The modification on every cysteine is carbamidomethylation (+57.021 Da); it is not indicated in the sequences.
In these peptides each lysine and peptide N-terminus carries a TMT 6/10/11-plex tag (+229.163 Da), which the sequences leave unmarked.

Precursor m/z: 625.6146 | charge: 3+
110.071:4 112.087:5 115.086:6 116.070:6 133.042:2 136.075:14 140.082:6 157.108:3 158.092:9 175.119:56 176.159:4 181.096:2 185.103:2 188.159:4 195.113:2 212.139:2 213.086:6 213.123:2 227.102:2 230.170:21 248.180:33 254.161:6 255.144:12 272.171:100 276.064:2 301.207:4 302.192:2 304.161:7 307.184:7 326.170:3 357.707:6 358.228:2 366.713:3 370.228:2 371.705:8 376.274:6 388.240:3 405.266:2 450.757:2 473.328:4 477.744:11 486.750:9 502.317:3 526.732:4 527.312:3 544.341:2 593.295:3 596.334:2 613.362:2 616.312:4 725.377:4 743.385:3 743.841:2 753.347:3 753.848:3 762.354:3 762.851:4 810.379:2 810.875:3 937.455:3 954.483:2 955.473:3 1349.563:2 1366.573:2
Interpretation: ASRS[+79.9663]EPDLYCDPR
ID confidence: 99%
Mods: phosphorylation on S4 | Theoretical neutral mass: 1873.8233 Da | Mass error: -0.7 ppm | Intensity explained: 65%
Assigned peaks:
272.171: y_2
175.119: y_1
230.170: intact tag
136.075: Y immonium
255.144: y_2-NH3
477.744: b_7-H3PO4++
158.092: y_1-NH3
371.705: b_5-H3PO4++
307.184: b_4-H3PO4++
213.086: PD internal
254.161: y_2-H2O
112.087: R-NH3 immonium
301.207: b_1
526.732: b_7++
157.108: y_1-H2O
388.240: b_2
326.170: PDL internal
753.848: b_11-H3PO4++ M+1
753.347: b_11-H3PO4++
527.312: b_3-NH3
954.483: b_7-H3PO4
544.341: b_3
227.102: EP internal
133.042: C(cam) immonium
613.362: b_4-H3PO4
276.064: CD internal
370.228: b_2-H2O

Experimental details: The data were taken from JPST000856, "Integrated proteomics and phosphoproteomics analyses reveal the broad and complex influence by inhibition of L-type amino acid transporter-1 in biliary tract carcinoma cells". Taxon: Homo sapiens. Conditions of this sample: strain: KKU-213; material: biliary tract cancer cells; extract: IMAC phosphopeptide enrichment. The proteins were cleaved with trypsin. Spectrometer: Q Exactive.